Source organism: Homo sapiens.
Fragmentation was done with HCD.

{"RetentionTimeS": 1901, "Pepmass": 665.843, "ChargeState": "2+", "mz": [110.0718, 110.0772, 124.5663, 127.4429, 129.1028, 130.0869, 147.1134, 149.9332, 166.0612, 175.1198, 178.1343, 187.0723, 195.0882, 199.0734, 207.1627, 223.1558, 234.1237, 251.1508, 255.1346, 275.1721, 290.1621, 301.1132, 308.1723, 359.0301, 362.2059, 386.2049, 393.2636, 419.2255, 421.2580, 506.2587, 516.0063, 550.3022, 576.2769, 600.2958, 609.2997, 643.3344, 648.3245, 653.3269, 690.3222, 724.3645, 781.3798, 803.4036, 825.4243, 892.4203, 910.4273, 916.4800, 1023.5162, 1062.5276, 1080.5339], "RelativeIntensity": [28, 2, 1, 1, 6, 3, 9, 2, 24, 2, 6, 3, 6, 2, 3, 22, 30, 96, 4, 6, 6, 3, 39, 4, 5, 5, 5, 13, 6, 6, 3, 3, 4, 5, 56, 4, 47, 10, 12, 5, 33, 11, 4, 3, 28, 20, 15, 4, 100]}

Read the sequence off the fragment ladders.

The precursor, m/z 665.843 with charge state 2+, has neutral mass 1329.671 Da.

With water plus a proton (19.018) as the starting point, the y ladder from the C-terminus reads:
y1 147.1134: +128.0956 = K
y ion 275.1721: +128.0587 = maybe Q, or A + G; order not shown
y ion 362.2059: +87.0338 = S
y ion 419.2255: +57.0196 = G
y ion 506.2587: +87.0332 = S
y ion 653.3269: +147.0682 = F
y ion 724.3645: +71.0376 = A
y ion 781.3798: +57.0153 = G
y ion 910.4273: +129.0475 = E
y ion 1023.5162: +113.0889 = L/I
y ion 1080.5339: +57.0177 = G
From the last y ion to the intact peptide (MH+): 250.14 = maybe H + L/I; order not shown

Stepping through the b ions from the N-terminus, beginning from a proton (1.007):
b2 251.1508: +250.1435 = maybe H + L/I; order not shown
b3 308.1723: +57.0215 = G
b4 421.2580: +113.0857 = L/I
b5 550.3022: +129.0442 = E
b ion 825.4243: +275.1221 = maybe F + Q, or K + M(+15.99); order not shown

Reading, N- to C-terminus: [250.1435]GLEGAFSGS[128.0587]K (unresolved stretches are given as masses). Read L as L or I.

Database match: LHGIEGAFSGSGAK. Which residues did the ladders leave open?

250.1435 Da is LH, whose residues add up to 250.143.
128.0587 Da is GA, whose residues add up to 128.059.
Calculated mass 1329.668 Da; observed 1329.671 Da.

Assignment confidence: 99%
Ions assigned: [(147.11, "y1"), (275.17, "y3"), (362.21, "y4"), (419.23, "y5"), (506.26, "y6"), (653.33, "y7"), (724.36, "y8"), (781.38, "y9"), (910.43, "y10"), (1023.52, "y11"), (1080.53, "y12"), (609.30, "y13^2"), (251.15, "b2"), (308.17, "b3"), (421.26, "b4"), (550.30, "b5"), (825.42, "b8"), (129.10, "y1-H2O"), (130.09, "y1-NH3"), (892.42, "y10-H2O"), (1062.53, "y12-H2O"), (600.30, "y13-H2O^2"), (290.16, "b3-H2O"), (223.16, "a2"), (393.26, "a4"), (187.07, "int(EG)"), (195.09, "int(HG)"), (110.07, "immonium H")]